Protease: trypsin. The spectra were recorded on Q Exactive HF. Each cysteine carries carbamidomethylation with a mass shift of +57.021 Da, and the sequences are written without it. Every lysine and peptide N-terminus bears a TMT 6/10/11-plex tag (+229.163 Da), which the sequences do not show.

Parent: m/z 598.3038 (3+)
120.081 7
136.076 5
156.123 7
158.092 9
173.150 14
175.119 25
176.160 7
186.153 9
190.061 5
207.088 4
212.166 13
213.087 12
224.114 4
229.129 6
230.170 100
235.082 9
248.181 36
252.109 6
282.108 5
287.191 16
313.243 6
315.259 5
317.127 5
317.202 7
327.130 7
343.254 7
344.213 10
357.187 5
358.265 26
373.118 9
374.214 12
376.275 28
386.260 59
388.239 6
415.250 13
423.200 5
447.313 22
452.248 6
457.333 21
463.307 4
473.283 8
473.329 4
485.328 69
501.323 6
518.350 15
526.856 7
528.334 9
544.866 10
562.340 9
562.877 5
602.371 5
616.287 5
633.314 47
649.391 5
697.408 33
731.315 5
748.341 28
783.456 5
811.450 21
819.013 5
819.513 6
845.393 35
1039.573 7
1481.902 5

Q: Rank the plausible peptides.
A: {"GVVPDNHPN[Deamidated]CVGAAR": "very high"}

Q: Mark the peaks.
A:
| m/z | ion |
|---|---|
| 230.170 | tag ion |
| 485.328 | b3 |
| 386.260 | b2 |
| 633.314 | y6 |
| 845.393 | y8 |
| 697.408 | b5 |
| 748.341 | y7 |
| 358.265 | a2 |
| 175.119 | y1 |
| 811.450 | b6 |
| 457.333 | a3 |
| 287.191 | b1 |
| 213.087 | PD internal |
| 374.214 | y4 |
| 158.092 | y1-NH3 |
| 373.118 | PN[Deamidated]C internal |
| 473.283 | y5 |
| 327.130 | PDN internal |
| 252.109 | NH internal |
| 229.129 | y2-NH3 |
| 423.200 | y8^2+ |
| 616.287 | y6-NH3 |
| 357.187 | y4-NH3 |
| 317.127 | CVG internal |
| 783.456 | a6 |
| 731.315 | y7-NH3 |
| 224.114 | NH-CO internal |

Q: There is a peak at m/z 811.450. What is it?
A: The signal at m/z 811.450 is annotated b6: the first 6 residues (GVVPDN), charge 1+.

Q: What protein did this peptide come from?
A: 2-hydroxyacyl-CoA lyase 1 (Hacl1, Q9QXE0), residues 255 to 269.

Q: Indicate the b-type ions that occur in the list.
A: b1, b2, b3, b5 and b6.